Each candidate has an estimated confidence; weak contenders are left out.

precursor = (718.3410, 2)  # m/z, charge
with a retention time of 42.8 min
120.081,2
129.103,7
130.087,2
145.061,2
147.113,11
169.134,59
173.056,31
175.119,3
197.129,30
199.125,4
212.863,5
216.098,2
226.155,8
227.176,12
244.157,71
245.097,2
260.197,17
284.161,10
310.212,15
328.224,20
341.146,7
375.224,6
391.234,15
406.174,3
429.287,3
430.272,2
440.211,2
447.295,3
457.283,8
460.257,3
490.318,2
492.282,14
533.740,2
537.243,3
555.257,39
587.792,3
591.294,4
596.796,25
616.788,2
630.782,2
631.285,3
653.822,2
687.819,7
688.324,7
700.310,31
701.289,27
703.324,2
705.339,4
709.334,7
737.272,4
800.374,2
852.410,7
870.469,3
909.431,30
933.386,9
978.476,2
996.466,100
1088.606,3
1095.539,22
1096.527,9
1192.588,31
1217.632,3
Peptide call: DGAPVSGFNSEDLK
Confidence in the match: near certain
Next best: nothing close
Modifications: none
Chemical formula: C61H94N16O24
Monoisotopic mass: 1434.6627 Da
Explained intensity: 55%
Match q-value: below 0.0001
From protein: CycY, thiol:disulfide interchange protein, thioredoxin family (cycY, Q57FS3)
Organism: Brucella abortus
Precursor neutral mass: 1434.667 Da
Peak labels: 120.081 = immonium F | 129.103 = y1-H2O | 130.087 = y1-NH3 | 145.061 = a2 | 147.113 = y1 | 169.134 = PV-CO internal | 173.056 = b2 | 197.129 = PV internal | 216.098 = a3 | 260.197 = y2 | 284.161 = PVS internal | 341.146 = b4 | 375.224 = y3 | 406.174 = SGFN internal | 440.211 = b5 | 587.792 = y11-H2O^2 | 591.294 = y5 | 596.796 = y11^2 | 705.339 = y6 | 709.334 = p-H2O^2 | 852.410 = y7 | 909.431 = y8 | 996.466 = y9 | 1095.539 = y10 | 1192.588 = y11

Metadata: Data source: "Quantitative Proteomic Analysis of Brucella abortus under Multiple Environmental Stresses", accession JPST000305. Species of origin: Brucella abortus. The digesting enzyme was trypsin. MS/MS acquired on Q Exactive.